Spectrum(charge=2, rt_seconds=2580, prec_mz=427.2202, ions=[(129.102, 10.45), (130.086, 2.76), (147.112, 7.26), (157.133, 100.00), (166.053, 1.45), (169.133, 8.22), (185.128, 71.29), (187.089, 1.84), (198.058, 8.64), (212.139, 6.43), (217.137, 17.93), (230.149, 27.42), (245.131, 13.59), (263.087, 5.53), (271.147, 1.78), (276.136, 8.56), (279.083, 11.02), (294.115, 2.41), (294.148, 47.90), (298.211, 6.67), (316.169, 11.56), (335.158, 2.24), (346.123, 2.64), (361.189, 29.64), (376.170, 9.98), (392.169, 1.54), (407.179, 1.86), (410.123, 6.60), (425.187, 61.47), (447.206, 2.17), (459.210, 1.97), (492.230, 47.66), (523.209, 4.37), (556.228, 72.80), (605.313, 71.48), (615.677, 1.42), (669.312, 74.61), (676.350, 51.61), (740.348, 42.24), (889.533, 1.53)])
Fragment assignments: 147.112 is y1 +K, 294.148 is y2 +M(+15.99), 425.187 is y3 +M, 556.228 is y4 +M, 669.312 is y5 +I, 335.158 is y5++, 740.348 is y6 +A, 185.128 is b2 +LA, 298.211 is b3 +I, 129.102 is y1-H2O, 130.086 is y1-NH3, 230.149 is y2-CH4SO, 276.136 is y2-H2O, 361.189 is y3-CH4SO, 407.179 is y3-H2O, 492.230 is y4-CH4SO, 605.313 is y5-CH4SO, 676.350 is y6-CH4SO, 157.133 is a2, 217.137 is IM-CO internal, 245.131 is IM internal, 263.087 is MM internal, 279.083 is MM(+15.99) internal, 316.169 is AIM internal, 376.170 is IMM internal, 410.123 is MMM(+15.99) internal, 447.206 is AIMM internal, 523.209 is IMMM(+15.99) internal
Candidate: LAIMMM(+15.99)K, 99%
Mods: oxidation on M6 | Formula: C36H68N8O9S3 | Precursor error: -1.5 ppm | Intensity explained: 95% | Bonds covered: 6 of 6 | From protein: Pescadillo homolog (PES1, O00541) | Protein's organism: Homo sapiens

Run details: The sample comes from Homo sapiens. Proteins were proteolysed with trypsin. The experiment used HCD for fragmentation.